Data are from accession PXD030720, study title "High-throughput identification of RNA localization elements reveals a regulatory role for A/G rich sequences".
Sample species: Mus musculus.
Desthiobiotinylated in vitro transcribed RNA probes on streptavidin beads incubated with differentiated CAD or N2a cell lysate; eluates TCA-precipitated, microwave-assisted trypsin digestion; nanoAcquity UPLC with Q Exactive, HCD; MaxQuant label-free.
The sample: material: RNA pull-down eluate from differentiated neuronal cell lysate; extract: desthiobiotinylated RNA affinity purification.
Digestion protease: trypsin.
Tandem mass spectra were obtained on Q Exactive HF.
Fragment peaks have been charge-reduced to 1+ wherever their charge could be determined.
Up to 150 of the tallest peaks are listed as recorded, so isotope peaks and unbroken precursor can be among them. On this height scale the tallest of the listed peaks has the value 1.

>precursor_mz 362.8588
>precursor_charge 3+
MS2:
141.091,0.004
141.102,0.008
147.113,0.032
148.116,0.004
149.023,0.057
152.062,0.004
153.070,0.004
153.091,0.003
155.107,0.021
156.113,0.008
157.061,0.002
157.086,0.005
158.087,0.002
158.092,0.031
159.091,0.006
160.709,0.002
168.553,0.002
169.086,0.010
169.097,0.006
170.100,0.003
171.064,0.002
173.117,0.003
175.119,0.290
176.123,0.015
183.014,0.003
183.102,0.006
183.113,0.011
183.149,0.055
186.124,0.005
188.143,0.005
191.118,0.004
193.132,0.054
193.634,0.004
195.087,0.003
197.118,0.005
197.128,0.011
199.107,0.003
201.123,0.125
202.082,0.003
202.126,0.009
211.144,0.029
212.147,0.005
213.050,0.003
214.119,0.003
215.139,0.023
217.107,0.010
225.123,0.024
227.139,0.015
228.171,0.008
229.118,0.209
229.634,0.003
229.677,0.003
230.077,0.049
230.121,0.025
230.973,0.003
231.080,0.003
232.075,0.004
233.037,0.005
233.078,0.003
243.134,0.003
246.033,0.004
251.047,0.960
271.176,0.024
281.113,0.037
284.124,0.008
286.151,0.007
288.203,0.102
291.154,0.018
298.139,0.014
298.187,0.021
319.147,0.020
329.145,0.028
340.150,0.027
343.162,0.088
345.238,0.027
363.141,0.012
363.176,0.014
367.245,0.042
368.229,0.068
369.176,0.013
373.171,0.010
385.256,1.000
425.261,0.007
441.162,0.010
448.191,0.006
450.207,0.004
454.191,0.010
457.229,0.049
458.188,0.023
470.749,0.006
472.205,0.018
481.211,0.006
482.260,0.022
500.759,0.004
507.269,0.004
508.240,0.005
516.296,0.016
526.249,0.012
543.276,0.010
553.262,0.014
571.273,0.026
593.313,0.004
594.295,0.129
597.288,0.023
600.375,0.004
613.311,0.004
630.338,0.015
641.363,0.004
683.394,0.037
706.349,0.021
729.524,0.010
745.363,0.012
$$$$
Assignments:
| m/z | ion |
|---|---|
| 385.26 | y3 |
| 175.12 | y1 |
| 229.12 | b2 |
| 201.12 | a2 |
| 288.20 | y2 |
| 343.16 | int. LDN |
| 368.23 | y3-17 |
| 183.15 | int. PL-28 |
| 193.13 | y3(2+) |
| 230.08 | int. DN |
| 457.23 | b4 |
| 367.25 | y3-18 |
| 158.09 | y1-17 |
| 211.14 | int. PL |
| 571.27 | b5 |
| 271.18 | y2-17 |
| 225.12 | int. EL-18 |
| 215.14 | int. EL-28 |
| 472.21 | int. ELDN |
| 516.30 | y4 |
| 176.12 | y1 M+1 |
| 630.34 | y5 |
| 553.26 | b5-18 |
| 745.36 | y6 |
| 543.28 | a5 |
| 202.13 | a2 M+1 |
| 212.15 | int. PL M+1 |
| 193.63 | y3(2+) M+1 |
| 613.31 | y5-17 |
| 243.13 | int. EL |
| 202.08 | int. DN-28 |
| 231.08 | int. DN M+1 |
First choice: VELDNMPLR
Conf.: 99%
Modifications: none
Share of listed intensity explained: 56%
Bonds covered: 7 of 8
From protein: Non-POU domain-containing octamer-binding protein (Nono, Q99K48)
Protein positions: 129-137
Protein's organism: Mus musculus
Precursor neutral mass: 1085.555 Da
Order taken from the database: V1-E2